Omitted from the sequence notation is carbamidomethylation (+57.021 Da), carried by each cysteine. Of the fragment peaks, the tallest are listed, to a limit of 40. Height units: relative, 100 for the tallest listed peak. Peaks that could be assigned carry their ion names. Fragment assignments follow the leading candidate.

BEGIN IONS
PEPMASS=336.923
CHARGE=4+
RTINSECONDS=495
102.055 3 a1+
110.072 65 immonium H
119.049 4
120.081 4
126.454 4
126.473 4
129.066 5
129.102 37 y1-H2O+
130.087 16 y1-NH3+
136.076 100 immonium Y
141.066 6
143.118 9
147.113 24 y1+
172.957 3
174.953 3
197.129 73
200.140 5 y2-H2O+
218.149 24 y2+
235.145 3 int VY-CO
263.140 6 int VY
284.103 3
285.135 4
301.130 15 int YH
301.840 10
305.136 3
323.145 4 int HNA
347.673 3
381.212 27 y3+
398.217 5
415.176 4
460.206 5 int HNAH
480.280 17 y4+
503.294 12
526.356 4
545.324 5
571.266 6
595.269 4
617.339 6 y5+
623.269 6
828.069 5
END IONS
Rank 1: ELYHNAHVYAK
ID confidence: 0.99
Close rivals: none in contention
PTMs: none
Elemental formula: C62H89N17O17
Share of listed intensity explained: 65%
Bond coverage: 5 of 10
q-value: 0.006

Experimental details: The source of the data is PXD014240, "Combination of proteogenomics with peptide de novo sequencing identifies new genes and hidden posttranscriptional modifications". The sample was sourced from Sordaria macrospora. Sample conditions: strain: R19027 (wild type); genotype: wild type; genome: PRJNA391581; material: mycelium; time: 7 days; medium: BMM liquid medium; method: trypsin digestion, pH 8. The peptides result from digestion with trypsin.